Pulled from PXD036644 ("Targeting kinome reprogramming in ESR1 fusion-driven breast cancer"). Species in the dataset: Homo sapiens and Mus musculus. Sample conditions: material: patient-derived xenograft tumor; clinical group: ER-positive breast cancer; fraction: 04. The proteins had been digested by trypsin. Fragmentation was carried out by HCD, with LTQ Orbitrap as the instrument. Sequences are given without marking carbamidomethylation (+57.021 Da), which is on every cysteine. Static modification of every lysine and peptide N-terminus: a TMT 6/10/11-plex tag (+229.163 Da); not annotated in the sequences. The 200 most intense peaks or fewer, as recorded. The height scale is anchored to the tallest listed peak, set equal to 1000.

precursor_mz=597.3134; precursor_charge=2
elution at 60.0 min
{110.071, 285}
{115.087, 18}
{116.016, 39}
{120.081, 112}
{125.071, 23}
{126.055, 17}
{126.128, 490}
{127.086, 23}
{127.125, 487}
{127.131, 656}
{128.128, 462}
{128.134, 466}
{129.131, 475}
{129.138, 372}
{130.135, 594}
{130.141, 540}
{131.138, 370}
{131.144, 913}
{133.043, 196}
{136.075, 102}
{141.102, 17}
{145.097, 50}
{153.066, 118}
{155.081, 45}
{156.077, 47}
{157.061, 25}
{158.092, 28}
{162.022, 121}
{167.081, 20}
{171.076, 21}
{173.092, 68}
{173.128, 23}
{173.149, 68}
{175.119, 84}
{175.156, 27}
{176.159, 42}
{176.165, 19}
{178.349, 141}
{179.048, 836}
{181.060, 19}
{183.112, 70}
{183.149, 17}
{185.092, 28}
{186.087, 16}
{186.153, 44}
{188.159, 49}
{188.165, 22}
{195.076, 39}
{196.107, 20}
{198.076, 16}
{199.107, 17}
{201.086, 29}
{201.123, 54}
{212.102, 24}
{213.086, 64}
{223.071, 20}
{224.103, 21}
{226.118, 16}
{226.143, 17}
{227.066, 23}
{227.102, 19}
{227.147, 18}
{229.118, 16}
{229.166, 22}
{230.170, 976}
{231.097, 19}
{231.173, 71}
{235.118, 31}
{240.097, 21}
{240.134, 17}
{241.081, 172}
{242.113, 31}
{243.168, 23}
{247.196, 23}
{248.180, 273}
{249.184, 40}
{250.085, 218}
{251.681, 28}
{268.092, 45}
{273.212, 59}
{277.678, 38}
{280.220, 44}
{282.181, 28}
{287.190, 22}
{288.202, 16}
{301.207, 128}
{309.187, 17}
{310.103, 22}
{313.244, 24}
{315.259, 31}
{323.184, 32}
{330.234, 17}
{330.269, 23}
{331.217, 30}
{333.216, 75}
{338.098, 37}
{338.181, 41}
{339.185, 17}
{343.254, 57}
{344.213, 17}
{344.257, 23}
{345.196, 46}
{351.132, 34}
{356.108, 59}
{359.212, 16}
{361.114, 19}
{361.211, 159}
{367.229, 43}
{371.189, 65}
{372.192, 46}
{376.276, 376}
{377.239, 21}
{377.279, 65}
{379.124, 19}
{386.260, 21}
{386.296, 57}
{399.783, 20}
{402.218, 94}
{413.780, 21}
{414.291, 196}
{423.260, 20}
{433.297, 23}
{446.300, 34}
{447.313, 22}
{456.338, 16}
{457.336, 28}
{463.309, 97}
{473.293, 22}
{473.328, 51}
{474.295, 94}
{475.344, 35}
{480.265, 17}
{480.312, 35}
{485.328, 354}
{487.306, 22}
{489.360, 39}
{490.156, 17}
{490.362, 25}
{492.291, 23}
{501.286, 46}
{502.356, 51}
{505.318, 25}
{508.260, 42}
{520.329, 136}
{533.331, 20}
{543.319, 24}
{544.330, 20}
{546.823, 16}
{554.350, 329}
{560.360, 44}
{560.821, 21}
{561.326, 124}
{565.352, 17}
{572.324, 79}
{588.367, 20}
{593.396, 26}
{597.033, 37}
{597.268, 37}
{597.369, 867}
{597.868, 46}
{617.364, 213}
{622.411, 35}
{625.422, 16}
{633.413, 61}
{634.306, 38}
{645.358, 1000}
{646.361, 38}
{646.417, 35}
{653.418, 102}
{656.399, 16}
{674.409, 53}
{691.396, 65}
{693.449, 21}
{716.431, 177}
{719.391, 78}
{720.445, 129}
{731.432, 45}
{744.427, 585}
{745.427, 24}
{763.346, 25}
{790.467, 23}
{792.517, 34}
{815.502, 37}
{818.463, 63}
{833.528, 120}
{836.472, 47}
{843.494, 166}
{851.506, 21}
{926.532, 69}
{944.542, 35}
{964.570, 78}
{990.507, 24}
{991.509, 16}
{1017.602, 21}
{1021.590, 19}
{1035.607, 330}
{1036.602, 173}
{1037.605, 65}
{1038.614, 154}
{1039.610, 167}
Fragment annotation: y1 +C at 179.048 | y2 +A at 250.085 | y3 +T at 351.132 | b1 +A at 301.207 | b2 +I at 414.291 | b3 +A at 485.328 | b4 +C at 645.358 | b5 +V at 744.427 | b6 +V at 843.494 | b7 +T at 944.542 | b7-H2O at 926.532 | a1 at 273.212 | a2 at 386.296 | a3 at 457.336 | a4 at 617.364 | a5 at 716.431 | a6 at 815.502 | C(cam) immonium at 133.043 | whole tag at 230.170 | tag reporter at 126.128 | tag reporter at 127.125 | tag reporter at 127.131 | tag reporter at 128.128 | tag reporter at 128.134 | tag reporter at 129.131 | tag reporter at 129.138 | tag reporter at 130.135 | tag reporter at 130.141 | tag reporter at 131.138 | tag reporter at 131.144 | whole tag M+1 at 231.173 | b4 M+1 at 646.361 | b5 M+1 at 745.427
Rank 1: AIACVVTAC
Match confidence: 99%
PTMs: only the fixed ones; Elemental formula: C47[13C]4H89N12[15N]O15S2; Precursor mass error: -2.1 ppm; Observed mass: 1192.612 Da; Residues whose order the peaks leave open: none